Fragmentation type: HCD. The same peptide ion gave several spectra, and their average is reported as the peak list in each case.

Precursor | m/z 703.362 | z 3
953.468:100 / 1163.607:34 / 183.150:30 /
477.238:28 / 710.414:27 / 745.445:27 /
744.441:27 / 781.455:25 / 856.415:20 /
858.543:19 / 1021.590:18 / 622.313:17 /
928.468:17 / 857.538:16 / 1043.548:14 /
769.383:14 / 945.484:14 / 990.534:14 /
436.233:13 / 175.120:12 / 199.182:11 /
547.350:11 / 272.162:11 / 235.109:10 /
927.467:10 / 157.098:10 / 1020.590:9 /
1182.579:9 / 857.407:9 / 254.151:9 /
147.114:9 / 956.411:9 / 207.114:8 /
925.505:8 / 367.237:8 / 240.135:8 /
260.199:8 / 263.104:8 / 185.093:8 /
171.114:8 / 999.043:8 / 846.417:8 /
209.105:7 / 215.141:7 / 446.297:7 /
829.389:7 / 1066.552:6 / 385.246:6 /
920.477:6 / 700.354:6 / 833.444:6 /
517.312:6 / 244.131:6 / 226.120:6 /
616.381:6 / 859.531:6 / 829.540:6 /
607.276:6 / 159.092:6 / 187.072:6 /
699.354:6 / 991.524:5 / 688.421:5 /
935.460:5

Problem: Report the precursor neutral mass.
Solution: 2107.064 Da, obtained as 3 × (m/z − 1.00728).

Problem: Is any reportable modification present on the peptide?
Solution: No modification to report.

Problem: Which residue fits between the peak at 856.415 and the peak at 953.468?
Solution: The difference is 97.053, which corresponds to proline (P), residue mass 97.053.

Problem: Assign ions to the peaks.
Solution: {"y8": 953.468, "y10": 1163.607, "y8^2": 477.238, "y7": 856.415, "y5": 622.313, "y6": 769.383, "b8": 945.484, "y4": 436.233, "y1": 175.120, "int SF": 235.109, "b8-H2O": 927.467, "int PS-CO": 157.098, "y7 iso1": 857.407, "int SF-CO": 207.114, "b2-NH3": 240.135, "int PS": 185.093, "b7": 846.417, "b7-NH3": 829.389, "y9": 1066.552, "imm(W)": 159.092, "int GE": 187.072, "b6-H2O": 699.354, "y8-H2O": 935.460}

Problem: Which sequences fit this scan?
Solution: QKFQQGEVPLPSFWGGFR (confidence 99%)

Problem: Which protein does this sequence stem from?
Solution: Pyridoxine/pyridoxamine 5'-phosphate oxidase (pdxH, P0AFI7), residues 165 to 182.

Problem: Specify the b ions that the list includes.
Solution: b7 and b8.

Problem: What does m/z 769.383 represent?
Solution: The m/z 769.383 peak is y6, meaning the last 6 residues (FWGGFR), charge 1+.